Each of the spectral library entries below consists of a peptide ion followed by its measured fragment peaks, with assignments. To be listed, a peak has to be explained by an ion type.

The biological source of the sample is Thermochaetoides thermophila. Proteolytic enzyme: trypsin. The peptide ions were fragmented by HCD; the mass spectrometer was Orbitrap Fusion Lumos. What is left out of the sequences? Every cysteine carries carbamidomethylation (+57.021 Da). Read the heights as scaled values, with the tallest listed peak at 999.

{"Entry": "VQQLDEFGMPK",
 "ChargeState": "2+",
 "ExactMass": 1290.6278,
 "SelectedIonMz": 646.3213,
 "ms2": [[200.139,73,"a2+"],[211.108,341,"b2-NH3+"],[214.155,42,"internal QL-CO"],[226.155,123,"y2-H2O+"],[228.134,708,"b2+"],[242.150,29,"internal QL"],[244.166,767,"y2+"],[245.077,67,"internal DE"],[257.124,78,"internal QQ"],[334.140,24,"internal EFG"],[339.166,57,"b3-NH3+"],[340.150,31,"internal LDE-H2O"],[356.193,206,"b3+"],[358.162,26,"internal LDE"],[375.206,91,"y3+"],[432.228,201,"y4+"],[449.167,66,"internal DEFG"],[469.278,23,"b4+"],[523.753,158,"y9-H2O++"],[524.242,32,"y9-NH3++"],[579.295,228,"y5+"],[587.782,359,"y10-H2O++"],[708.339,201,"y6+"],[823.365,512,"y7+"],[936.449,636,"y8+"],[1046.497,195,"y9-H2O+"],[1047.481,413,"y9-NH3+"],[1064.507,999,"y9+"],[1175.539,231,"y10-NH3+"],[1192.563,26,"y10+"]]}
P(correct): 0.99

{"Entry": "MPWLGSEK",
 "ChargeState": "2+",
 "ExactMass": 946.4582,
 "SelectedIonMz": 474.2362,
 "ms2": [[258.145,267,"y2-H2O+"],[345.178,169,"y3-H2O+"],[408.716,999,"y7++"],[420.208,394,"y4+"],[533.293,383,"y5+"],[719.374,687,"y6+"],[816.426,882,"y7+"]]}
P(correct): 0.99

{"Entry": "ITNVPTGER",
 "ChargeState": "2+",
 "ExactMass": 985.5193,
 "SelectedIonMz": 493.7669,
 "ms2": [[186.123,92,"internal NV-CO"],[187.144,145,"a2+"],[197.128,45,"b2-H2O+"],[214.118,35,"internal NV"],[215.139,112,"b2+"],[216.097,111,"internal TN"],[280.146,27,"y5++"],[311.171,164,"b3-H2O+"],[315.166,30,"internal TNV"],[329.182,147,"b3+"],[462.233,53,"y4+"],[541.271,33,"y5-H2O+"],[542.258,83,"y5-NH3+"],[559.283,999,"y5+"],[658.353,89,"y6+"],[755.371,48,"y7-NH3+"],[772.395,461,"y7+"],[873.443,231,"y8+"]]}
P(correct): 0.99